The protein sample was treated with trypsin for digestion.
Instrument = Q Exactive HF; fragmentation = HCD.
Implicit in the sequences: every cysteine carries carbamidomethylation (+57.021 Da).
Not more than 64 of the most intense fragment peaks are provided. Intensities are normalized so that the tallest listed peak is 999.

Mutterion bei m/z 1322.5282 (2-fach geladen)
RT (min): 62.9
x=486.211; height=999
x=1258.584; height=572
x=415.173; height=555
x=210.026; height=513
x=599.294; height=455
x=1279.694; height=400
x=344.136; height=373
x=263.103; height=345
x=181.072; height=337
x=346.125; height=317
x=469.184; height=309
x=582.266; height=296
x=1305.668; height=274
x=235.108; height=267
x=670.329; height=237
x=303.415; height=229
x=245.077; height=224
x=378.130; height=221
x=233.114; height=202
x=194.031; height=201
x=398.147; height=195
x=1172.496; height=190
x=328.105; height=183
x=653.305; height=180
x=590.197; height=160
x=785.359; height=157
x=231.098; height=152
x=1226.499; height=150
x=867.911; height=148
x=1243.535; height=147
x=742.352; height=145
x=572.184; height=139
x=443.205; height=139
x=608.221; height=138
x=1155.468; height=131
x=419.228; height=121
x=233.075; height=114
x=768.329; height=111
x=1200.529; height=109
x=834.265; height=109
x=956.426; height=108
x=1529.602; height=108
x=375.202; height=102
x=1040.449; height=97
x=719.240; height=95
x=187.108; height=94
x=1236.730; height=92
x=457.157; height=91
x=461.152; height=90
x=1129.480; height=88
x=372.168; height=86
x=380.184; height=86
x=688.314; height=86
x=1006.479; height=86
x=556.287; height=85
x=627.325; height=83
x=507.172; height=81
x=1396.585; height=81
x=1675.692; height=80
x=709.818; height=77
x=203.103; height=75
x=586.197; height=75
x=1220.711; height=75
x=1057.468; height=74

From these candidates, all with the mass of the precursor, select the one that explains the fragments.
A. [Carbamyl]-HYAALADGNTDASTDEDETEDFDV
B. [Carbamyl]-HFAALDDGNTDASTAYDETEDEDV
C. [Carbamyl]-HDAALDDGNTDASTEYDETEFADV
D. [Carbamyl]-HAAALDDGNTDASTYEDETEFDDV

A: [Carbamyl]-HYAALADGNTDASTDEDETEDFDV. Matched b and y ions per candidate: 14 for A, 2 for B, 2 for C and 3 for D.

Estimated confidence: 0.90
Peaks accounted for: 486.211 is b4, 415.173 is b3, 599.294 is b5, 344.136 is b2, 181.072 is b1, 346.125 is int TDE, 670.329 is b6, 378.130 is int DFD, 233.114 is y2, 1172.496 is b11, 785.359 is b7, 1226.499 is b12-NH3, 1243.535 is b12, 1155.468 is b11-NH3, 419.228 is int YAAL, 956.426 is b9, 1040.449 is b10-NH3, 461.152 is int TDED, 380.184 is y3, 507.172 is int EDFD, 1675.692 is b16, 1057.468 is b10